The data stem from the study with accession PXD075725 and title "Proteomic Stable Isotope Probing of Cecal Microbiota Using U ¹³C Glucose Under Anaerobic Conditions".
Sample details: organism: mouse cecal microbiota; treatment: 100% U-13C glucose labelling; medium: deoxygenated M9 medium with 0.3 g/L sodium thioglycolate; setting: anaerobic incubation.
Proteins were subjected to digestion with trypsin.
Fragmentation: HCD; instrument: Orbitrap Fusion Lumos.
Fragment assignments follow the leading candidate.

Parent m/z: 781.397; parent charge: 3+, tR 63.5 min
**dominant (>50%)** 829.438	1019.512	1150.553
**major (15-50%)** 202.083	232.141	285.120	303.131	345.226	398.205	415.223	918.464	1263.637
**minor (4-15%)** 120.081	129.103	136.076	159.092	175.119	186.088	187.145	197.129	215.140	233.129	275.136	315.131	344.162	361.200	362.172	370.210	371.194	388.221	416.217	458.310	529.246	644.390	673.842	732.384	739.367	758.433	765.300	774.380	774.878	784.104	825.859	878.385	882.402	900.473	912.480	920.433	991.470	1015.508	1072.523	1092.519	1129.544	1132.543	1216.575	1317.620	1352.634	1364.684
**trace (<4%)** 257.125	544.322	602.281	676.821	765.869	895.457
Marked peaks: 829.44 y(8) | 415.22 y(8)^2+ | 175.12 y(1) | 315.13 b(3) | 900.47 y(9) | 1129.54 y(12) | 732.38 y(7) | 1216.58 y(13) | 1072.52 y(11) | 912.48 b(9) | 186.09 b(2) | 1317.62 y(14) | 1015.51 y(10) | 739.37 b(7)-NH3 | 544.32 y(5) | 895.46 b(9)-NH3
Suggested sequence: ANEINTIGVLTSGGDAPGMNAAIR
Confidence: 99%
PTMs: none | Formula: C97H164N30O35S | Theoretical neutral mass: 2341.1696 Da | Bond coverage: 13 of 23 | Measured neutral mass: 2341.169 Da